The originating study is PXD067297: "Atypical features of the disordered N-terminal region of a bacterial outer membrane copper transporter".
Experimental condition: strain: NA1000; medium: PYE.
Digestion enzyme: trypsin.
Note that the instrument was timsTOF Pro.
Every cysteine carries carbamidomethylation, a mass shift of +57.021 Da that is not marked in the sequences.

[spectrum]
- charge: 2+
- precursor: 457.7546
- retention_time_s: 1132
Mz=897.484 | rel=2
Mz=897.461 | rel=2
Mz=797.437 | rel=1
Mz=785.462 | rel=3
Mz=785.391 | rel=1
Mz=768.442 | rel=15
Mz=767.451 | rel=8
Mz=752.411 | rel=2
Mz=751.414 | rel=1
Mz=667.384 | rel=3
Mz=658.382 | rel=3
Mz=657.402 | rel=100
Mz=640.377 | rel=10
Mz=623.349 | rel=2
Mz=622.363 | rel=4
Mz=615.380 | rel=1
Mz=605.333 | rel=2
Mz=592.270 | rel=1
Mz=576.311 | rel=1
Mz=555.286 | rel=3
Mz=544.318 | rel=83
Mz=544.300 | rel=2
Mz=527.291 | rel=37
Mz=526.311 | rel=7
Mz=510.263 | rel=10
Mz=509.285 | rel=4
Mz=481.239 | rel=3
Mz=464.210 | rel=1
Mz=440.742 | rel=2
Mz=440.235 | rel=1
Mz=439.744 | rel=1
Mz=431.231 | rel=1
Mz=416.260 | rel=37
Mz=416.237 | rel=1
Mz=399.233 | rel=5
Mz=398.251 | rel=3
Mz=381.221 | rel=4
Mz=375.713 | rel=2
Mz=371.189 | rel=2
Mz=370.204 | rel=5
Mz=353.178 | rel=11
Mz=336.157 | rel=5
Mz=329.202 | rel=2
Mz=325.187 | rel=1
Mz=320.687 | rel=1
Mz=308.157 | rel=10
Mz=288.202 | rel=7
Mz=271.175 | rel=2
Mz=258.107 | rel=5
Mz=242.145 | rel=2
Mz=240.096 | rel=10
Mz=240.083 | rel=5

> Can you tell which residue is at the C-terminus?
R, arginine.

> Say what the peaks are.
y2 288.202, y3 416.260, y4 544.318, y5 657.402, y5(2+) 329.202, y6 785.462, b2 258.107, b3 371.189, y2-NH3 271.175, y3-H2O 398.251, y3-NH3 399.233, y4-H2O 526.311, y4-NH3 527.291, y5-NH3 640.377, y5-NH3(2+) 320.687, y6-NH3 768.442, b2-H2O 240.096, b3-H2O 353.178, b4-H2O 481.239, int QLQ 370.204

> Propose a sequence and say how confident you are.
EQLQQIR, 0.99

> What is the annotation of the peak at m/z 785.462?
The peak at m/z 785.462 is y6: the last 6 residues (QLQQIR), charge 1+.

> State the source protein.
Keratin, type I cytoskeletal 10 (KRT10, P13645, Homo sapiens), residues 416 to 422.